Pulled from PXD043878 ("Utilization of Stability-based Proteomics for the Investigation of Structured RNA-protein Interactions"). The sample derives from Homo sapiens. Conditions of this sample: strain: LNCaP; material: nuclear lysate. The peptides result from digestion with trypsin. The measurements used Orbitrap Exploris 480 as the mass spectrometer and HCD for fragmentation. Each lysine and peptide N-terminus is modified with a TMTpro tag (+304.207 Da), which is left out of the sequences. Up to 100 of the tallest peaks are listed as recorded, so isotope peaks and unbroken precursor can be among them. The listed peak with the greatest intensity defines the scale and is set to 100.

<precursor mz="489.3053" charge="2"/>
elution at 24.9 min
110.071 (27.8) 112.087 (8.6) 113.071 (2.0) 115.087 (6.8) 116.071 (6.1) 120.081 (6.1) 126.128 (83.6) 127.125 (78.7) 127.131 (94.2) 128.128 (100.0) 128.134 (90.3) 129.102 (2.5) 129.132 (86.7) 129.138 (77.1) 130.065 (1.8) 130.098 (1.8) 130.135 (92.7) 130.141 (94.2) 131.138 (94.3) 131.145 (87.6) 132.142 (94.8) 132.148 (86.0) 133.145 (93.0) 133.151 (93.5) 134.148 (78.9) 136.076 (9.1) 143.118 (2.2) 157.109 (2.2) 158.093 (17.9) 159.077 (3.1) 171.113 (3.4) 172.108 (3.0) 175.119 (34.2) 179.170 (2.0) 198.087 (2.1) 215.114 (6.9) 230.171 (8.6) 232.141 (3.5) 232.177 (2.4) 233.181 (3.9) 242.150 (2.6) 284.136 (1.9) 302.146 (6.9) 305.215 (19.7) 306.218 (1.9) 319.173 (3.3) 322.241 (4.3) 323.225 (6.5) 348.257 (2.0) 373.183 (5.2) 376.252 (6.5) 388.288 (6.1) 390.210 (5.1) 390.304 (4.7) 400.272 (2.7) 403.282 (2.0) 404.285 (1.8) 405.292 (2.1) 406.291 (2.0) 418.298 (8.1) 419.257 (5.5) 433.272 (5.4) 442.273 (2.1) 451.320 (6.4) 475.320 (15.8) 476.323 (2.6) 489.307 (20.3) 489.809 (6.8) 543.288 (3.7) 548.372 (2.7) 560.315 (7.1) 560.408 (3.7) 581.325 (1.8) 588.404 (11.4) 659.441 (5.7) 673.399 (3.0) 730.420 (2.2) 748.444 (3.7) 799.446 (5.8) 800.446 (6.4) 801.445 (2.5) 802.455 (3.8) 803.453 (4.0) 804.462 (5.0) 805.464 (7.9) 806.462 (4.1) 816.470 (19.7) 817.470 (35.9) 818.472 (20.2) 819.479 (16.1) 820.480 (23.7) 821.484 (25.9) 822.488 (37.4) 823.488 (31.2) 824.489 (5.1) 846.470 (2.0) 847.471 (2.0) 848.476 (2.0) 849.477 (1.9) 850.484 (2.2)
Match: LGIASGR (near certain)
Formula: C36[13C]7H77N11[15N]2O12; Theoretical neutral mass: 976.5990 Da; Residues the ladder does not order: none
Fragment ions: y1 175.119, y2 232.141, y3 319.173, y4 390.210, y6 560.315, b1 418.298, b2 475.320, b3 588.404, b4 659.441, y1-H2O 157.109, y1-NH3 158.093, y2-NH3 215.114, y3-NH3 302.146, y4-NH3 373.183, y6-NH3 543.288, a1 390.304, a3 560.408, precursor²⁺ 489.307, internal GIA 242.150, imm(R-NH3) 112.087, intact tag 305.215, tag reporter 126.128, tag reporter 127.125, tag reporter 127.131, tag reporter 128.128, tag reporter 128.134, tag reporter 129.132, tag reporter 129.138, tag reporter 130.135, tag reporter 130.141, tag reporter 131.138, tag reporter 131.145, tag reporter 132.142, tag reporter 132.148, tag reporter 133.145, tag reporter 133.151, tag reporter 134.148, intact tag iso1 306.218, b2 iso1 476.323, precursor²⁺ iso1 489.809